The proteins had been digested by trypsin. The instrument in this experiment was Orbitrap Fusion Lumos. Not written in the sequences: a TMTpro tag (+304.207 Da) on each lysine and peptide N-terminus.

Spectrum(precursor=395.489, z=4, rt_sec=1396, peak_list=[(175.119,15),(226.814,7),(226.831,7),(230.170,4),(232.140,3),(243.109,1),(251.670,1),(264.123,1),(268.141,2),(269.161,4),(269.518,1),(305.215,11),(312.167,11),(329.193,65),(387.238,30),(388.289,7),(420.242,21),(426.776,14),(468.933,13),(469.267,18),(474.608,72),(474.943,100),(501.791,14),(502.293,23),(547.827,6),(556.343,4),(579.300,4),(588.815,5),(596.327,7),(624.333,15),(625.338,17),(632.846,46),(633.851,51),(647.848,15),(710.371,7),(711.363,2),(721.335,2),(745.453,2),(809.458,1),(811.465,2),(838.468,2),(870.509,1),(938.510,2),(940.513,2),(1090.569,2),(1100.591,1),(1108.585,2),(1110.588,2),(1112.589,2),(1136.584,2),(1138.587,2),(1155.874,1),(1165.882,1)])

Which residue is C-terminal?
Arginine [R].

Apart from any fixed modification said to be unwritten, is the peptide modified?
No modification to report.

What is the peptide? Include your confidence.
  DKNQRPGR (confidence 99%)

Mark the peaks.
175.119 y1
232.140 y2
305.215 intact tag
312.167 y3-NH3
329.193 y3
387.238 y7 3+
420.242 b1
426.776 b2 2+
547.827 b4 2+
596.327 y5-NH3
710.371 y6-NH3

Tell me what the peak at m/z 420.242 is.
Peak at m/z 420.242, assigned b1: the first residue (D), charge 1+.

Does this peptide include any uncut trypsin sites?
The peptide has 1, after K2.